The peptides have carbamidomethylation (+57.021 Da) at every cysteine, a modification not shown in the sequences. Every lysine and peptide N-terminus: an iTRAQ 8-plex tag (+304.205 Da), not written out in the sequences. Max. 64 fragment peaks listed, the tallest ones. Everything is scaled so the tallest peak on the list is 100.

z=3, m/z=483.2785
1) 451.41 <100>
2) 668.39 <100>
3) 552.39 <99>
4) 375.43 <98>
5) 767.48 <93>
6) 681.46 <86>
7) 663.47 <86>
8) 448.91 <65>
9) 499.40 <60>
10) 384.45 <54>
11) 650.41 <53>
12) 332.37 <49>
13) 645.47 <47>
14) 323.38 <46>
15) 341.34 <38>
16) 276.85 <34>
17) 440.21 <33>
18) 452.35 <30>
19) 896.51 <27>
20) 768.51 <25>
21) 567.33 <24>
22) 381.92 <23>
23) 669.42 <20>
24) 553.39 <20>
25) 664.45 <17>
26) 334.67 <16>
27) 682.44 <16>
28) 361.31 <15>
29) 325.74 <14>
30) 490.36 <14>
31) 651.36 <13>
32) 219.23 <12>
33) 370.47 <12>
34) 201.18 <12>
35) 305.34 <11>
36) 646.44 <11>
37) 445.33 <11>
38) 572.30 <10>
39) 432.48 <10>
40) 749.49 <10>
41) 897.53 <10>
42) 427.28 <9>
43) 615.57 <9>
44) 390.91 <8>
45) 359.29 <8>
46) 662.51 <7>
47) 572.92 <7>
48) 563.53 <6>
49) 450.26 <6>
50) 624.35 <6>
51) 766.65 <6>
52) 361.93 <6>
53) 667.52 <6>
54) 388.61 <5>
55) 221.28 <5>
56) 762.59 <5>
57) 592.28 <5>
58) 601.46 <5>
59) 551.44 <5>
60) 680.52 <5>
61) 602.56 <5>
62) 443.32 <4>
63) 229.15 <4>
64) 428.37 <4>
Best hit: FDTVETK
Probability correct: 0.99
PTMs: only the fixed ones
Error: -3.0 ppm
Intensity explained: 62%
Backbone bonds with an ion: 5 of 6
Source protein: Endoplasmic reticulum oxidoreductase 1 beta (Ero1b, A0A8I6A3H1)
Protein positions: 287-293
Measured neutral mass: 1446.814 Da
Order not fixed by the main ion series: F1-D2
What each peak is: y2^2+ 276.85, y3^2+ 341.34, b4-H2O^2+ 375.43, y4-H2O^2+ 381.92, b4^2+ 384.45, y4^2+ 390.91, y5-H2O^2+ 432.48, b5^2+ 448.91, y1 451.41, y2 552.39, y2 iso1 553.39, b2 567.33, b3-H2O 650.41, b3-H2O iso1 651.36, b3 668.39, b3 iso1 669.42, y3 681.46, y3 iso1 682.44, b4-H2O 749.49, y4-H2O 762.59, b4 767.48, b4 iso1 768.51, b5 896.51, b5 iso1 897.53

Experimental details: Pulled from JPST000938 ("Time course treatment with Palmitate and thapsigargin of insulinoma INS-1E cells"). The sample was prepared from Rattus rattus. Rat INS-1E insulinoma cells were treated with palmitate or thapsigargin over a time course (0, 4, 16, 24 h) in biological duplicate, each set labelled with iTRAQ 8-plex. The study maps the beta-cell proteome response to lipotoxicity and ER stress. Sample details: material: INS-1E insulinoma cells; strain: INS-1E. The proteins had been digested by trypsin. The mass spectrometer used was LTQ Orbitrap Velos, with CID as the fragmentation method. Expect fragment mass errors of up to 0.5 m/z.